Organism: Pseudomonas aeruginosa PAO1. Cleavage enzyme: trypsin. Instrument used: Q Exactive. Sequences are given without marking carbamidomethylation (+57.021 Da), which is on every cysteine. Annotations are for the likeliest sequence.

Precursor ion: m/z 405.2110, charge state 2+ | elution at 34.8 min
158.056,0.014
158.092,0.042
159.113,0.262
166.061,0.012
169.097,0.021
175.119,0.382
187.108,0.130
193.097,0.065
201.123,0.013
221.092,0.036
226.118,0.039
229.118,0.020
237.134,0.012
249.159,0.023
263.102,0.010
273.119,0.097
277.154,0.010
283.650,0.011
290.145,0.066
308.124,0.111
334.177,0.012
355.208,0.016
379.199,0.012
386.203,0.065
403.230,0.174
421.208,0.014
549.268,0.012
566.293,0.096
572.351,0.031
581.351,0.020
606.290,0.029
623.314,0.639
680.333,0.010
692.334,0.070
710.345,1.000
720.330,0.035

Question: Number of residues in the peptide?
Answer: Residues: 7.

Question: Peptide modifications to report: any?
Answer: The answer is no.

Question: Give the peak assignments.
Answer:
175.119 → y1 +R
290.145 → y2 +D
403.230 → y3 +I
566.293 → y4 +Y
283.650 → y4^2
623.314 → y5 +G
710.345 → y6 +S
187.108 → b2 +VS
158.092 → y1-17
273.119 → y2-17
386.203 → y3-17
549.268 → y4-17
606.290 → y5-17
692.334 → y6-18
169.097 → b2-18
226.118 → b3-18
159.113 → a2
193.097 → internal-GY-28
201.123 → internal-ID-28
221.092 → internal-GY
229.118 → internal-ID
249.159 → internal-YI-28
277.154 → internal-YI
308.124 → internal-SGY
334.177 → internal-GYI
421.208 → internal-SGYI

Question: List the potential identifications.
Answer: VSGYIDR (prob. 99%)

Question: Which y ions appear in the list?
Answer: y1, y2, y3, y4, y5 and y6.

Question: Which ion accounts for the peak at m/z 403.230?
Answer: The annotation at m/z 403.230 is y3, which stands for the last 3 residues (IDR), charge 1+.